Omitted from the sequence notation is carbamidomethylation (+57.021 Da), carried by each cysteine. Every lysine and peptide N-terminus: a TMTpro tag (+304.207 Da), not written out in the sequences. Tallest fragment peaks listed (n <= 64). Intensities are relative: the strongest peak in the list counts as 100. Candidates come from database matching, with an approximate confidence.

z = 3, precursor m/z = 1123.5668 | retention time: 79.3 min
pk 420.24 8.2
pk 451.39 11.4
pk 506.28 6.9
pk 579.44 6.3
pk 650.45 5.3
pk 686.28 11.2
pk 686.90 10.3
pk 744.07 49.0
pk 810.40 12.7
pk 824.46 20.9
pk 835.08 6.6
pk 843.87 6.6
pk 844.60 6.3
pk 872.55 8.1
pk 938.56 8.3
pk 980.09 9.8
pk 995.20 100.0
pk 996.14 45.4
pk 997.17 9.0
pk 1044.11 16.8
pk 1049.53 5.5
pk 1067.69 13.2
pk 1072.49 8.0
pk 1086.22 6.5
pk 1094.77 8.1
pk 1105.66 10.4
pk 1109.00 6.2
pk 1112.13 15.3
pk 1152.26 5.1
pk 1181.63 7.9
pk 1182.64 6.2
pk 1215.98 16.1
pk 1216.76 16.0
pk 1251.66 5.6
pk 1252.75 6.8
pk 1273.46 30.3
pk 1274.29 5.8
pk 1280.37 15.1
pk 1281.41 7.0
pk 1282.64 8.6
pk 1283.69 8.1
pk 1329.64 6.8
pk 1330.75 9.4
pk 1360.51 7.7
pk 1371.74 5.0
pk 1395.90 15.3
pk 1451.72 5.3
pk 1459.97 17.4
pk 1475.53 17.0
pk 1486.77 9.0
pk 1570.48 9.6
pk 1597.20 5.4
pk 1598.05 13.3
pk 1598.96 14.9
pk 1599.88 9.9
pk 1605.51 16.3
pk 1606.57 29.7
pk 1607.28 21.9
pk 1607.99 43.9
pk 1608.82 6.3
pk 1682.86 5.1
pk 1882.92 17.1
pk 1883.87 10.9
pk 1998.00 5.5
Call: DTTSDKDDSLGSQQTNEQCAQK 0.99
Mods: only the fixed ones | Molecular formula: C118[13C]21H229N33[15N]6O54S | Monoisotopic mass: 3367.6619 Da | Explained intensity: 47% | From protein: Nuclear autoantigen Sp-100 (SP100, P23497) | Taxon: Homo sapiens
Annotation: y1 = 451.39; y2 = 579.44; y3 = 650.45; y4 = 810.40; y5 = 938.56; y6 = 1067.69; y7 = 1181.63; y8 = 1282.64; y12 = 1682.86; y14 = 1882.92; y15 = 1998.00; y17^2 = 1273.46; y18^2 = 1330.75; y21^2 = 1475.53; b1 = 420.24; b5 = 824.46; b7 = 1371.74; b7^2 = 686.28; b8 = 1486.77; b8^2 = 744.07; b11^2 = 872.55; b13^2 = 980.09; b14^2 = 1044.11; b15^2 = 1094.77; b17^2 = 1215.98; b18^2 = 1280.37; b19^2 = 1360.51; b20^2 = 1395.90; b21^2 = 1459.97; y6-H2O = 1049.53; y7 isotope = 1182.64; y8 isotope = 1283.69; y14 isotope = 1883.87

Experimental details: The sample was prepared from Homo sapiens. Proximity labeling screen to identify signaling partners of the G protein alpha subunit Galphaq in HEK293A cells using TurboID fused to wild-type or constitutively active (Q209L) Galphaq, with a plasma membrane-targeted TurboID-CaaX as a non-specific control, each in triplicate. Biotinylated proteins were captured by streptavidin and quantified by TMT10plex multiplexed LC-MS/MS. Sample conditions: strain: HEK293A; material: cells; extract: streptavidin pulldown of biotinylated proteins; multiplexed conditions: Galphaq(Q209L)-TurboID, Galphaq(wild type)-TurboID, TurboID-CaaX control. Protease for the digest: trypsin. Fragment spectra were generated by CID and measured on Orbitrap Fusion. Expect fragment mass errors of up to 0.5 m/z.